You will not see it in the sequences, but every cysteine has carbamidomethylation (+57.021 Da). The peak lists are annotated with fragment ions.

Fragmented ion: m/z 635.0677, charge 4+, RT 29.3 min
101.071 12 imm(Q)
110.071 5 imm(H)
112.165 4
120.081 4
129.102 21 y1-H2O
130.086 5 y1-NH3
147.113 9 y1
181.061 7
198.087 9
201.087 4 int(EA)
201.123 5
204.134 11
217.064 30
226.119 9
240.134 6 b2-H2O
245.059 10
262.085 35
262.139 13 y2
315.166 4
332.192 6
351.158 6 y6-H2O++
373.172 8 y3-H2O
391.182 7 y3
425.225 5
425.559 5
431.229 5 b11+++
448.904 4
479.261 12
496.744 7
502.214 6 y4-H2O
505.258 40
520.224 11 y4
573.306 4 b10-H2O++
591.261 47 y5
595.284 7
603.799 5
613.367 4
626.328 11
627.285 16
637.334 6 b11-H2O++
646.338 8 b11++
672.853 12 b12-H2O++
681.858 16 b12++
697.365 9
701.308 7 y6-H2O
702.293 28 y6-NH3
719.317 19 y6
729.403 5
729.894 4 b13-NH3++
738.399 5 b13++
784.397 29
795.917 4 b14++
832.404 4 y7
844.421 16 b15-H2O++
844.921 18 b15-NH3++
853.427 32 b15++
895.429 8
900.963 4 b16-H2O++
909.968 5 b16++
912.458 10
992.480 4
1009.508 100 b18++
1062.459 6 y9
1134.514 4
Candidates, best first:
* EKKALQEAHQQALDDLQAEEDK	firm, 99%
Modified residues: none
Chemical formula: C106H173N31O41
Calculated monoisotopic mass: 2536.2405 Da
Precursor mass error: +0.5 ppm
Intensity explained: 59%
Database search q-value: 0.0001
Precursor neutral mass: 2536.242 Da
Looks chimeric with: M(+15.99)NPQSAFFQGK, 2+, precursor 635.80. Ions: y2 204.134, b2 262.085, y3 332.192, y4 479.261, y5 626.328, y6 697.365, y7 784.397, y8 912.458

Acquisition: The sample is from Homo sapiens. Conditions of this sample: material: right atrium biopsy; clinical group: mitral valve regurgitation; fraction: 2. Enzymatic digestion was performed using trypsin. These are HCD spectra acquired on Q Exactive.